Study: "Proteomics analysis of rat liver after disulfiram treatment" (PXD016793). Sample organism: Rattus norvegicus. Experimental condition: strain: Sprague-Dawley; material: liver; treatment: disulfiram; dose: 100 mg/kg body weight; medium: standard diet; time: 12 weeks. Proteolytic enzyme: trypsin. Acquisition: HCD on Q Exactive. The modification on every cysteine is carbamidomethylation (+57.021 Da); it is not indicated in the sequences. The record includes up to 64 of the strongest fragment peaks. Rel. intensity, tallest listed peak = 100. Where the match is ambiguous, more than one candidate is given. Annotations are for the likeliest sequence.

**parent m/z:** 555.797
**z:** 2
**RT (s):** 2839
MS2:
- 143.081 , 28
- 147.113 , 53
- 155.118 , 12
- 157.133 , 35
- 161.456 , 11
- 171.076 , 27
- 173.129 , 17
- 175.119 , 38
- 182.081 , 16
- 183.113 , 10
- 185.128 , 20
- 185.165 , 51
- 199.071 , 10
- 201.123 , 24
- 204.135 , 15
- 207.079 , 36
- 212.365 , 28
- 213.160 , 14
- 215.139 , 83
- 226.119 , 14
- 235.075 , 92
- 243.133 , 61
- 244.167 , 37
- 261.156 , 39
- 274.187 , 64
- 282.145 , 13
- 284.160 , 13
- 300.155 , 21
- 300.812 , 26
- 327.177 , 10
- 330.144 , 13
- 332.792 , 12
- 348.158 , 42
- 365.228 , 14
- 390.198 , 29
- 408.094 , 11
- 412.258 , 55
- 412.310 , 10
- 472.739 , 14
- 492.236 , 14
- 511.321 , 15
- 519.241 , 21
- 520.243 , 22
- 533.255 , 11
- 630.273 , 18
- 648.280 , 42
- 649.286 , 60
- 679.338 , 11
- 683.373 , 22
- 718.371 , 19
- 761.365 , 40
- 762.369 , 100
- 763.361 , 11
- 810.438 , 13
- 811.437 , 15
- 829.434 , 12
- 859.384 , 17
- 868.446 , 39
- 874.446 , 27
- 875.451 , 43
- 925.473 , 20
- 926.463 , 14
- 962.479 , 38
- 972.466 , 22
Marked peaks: 215.14 (a2+), 243.13 (b2+), 412.26 (y4+), 147.11 (y1+), 868.45 (y9+), 244.17 (y2+), 683.37 (y7+), 300.16 (b3+), 511.32 (y5+), 811.44 (y8+), 282.15 (b3-H2O+)
Likeliest peptide: LEGQGDVPAPK
Assignment confidence: good
Molecular formula: C48H79N13O17
Cleavages seen: 7 of 10
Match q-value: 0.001
Source protein: Protein SGT1 homolog (Sugt1, B0BN85)
Protein's organism: Rattus norvegicus
Observed mass: 1109.579 Da
Stretches of unproven order: L1-E2, G5-D6, P8-A9